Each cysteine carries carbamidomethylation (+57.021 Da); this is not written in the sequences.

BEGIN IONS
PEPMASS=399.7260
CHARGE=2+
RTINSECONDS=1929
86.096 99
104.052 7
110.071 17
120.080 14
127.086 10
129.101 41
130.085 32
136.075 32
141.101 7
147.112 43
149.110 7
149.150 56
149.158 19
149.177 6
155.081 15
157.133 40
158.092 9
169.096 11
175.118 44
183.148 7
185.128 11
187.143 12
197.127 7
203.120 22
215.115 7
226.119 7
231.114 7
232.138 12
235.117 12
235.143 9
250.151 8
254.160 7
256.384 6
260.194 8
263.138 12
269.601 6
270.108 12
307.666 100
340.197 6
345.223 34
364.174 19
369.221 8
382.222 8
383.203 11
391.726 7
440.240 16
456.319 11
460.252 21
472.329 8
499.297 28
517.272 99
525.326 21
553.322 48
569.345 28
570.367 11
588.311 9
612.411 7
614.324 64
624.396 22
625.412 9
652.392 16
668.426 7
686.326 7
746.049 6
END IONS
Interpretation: LAPGDLGR
Probability correct: 99%
Modified residues: none | Elemental formula: C34H59N11O11 | Calculated mass: 797.4396 Da | Source protein: Chondroadherin-like protein (CHADL, Q6NUI6) | Neutral mass: 797.437 Da | Order not shown by the fragments: L1-A2
Fragment matches: 175.118 y1 | 232.138 y2 | 345.223 y3 | 460.252 y4 | 517.272 y5 | 614.324 y6 | 307.666 y6(2+) | 185.128 b2 | 158.092 y1-NH3 | 215.115 y2-NH3 | 157.133 a2 | 127.086 int(PG-CO) | 141.101 int(AP-CO) | 155.081 int(PG) | 169.096 int(AP) | 226.119 int(APG) | 270.108 int(PGD) | 86.096 imm. L/I

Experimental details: The sample was obtained from Homo sapiens. Recorded for this sample: material: retinal pigment epithelium, organelle-enriched fraction; clinical group: no AMD (Minnesota Grading System stage 1). The peptides result from digestion with trypsin. The instrument used was Orbitrap Fusion Lumos.